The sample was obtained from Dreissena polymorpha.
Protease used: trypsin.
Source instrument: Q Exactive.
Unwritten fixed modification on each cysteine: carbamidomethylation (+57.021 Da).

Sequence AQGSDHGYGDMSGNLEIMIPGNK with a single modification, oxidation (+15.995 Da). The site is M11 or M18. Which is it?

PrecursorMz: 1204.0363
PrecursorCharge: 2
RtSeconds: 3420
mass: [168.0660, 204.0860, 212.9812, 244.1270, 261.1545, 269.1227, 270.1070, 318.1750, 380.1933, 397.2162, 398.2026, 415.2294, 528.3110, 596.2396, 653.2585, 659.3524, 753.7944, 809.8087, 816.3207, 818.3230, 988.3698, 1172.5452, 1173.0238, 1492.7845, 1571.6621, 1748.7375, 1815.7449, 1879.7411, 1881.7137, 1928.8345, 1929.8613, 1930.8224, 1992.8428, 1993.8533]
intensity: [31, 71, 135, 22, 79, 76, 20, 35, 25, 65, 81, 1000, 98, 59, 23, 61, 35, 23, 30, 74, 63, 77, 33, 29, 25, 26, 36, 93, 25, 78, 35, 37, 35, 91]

For y6 at 659.3524, b15 2+ at 753.7944 and b16 2+ at 818.3230, M11 gives a match and placement on M18 gives none. M11 bears the modification, and the peptide is AQGSDHGYGDM(+15.99)SGNLEIMIPGNK.

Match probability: 99%
Ions assigned:
| m/z | ion |
|---|---|
| 244.13 | y2-NH3 |
| 261.15 | y2 |
| 269.12 | int. PGN |
| 318.18 | y3 |
| 397.22 | y4-H2O |
| 398.20 | y4-NH3 |
| 415.23 | y4 |
| 528.31 | y5 |
| 596.24 | b6 |
| 653.26 | b7 |
| 659.35 | y6 |
| 753.79 | b15 2+ |
| 809.81 | b16-NH3 2+ |
| 816.32 | b8 |
| 818.32 | b16 2+ |
| 988.37 | b10 |
| 1815.74 | b18-CH4SO |
| 1879.74 | b18 |
| 1928.83 | b19-CH4SO |
| 1992.84 | b19 |